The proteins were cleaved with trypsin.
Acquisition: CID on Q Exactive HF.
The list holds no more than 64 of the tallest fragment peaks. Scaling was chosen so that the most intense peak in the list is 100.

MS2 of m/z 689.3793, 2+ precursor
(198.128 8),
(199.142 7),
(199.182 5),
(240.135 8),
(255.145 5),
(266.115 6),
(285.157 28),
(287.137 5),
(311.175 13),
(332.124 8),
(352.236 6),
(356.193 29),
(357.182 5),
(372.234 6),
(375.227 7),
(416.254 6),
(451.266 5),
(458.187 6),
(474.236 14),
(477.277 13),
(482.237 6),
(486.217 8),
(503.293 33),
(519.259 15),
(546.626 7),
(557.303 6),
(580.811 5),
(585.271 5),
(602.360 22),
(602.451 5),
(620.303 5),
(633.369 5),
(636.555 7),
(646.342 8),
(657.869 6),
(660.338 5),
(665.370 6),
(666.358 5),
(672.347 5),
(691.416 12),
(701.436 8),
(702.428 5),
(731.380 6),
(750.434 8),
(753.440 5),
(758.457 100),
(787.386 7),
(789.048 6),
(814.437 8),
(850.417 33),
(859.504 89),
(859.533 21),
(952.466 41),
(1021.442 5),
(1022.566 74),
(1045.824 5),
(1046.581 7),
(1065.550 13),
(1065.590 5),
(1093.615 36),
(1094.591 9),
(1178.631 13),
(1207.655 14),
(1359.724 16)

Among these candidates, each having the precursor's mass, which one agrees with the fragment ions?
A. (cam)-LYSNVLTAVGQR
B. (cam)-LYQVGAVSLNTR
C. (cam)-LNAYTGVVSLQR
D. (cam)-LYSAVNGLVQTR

The answer is (cam)-LNAYTGVVSLQR, option C. Ion matches (b and y): 1 for A, 2 for B, 13 for C and 2 for D.

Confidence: probable
Fragment assignments: 416.254 [y3]; 503.293 [y4]; 602.360 [y5]; 701.436 [y6]; 758.457 [y7]; 859.504 [y8]; 1022.566 [y9]; 1093.615 [y10]; 1207.655 [y11]; 285.157 [b2]; 356.193 [b3]; 519.259 [b4]; 620.303 [b5]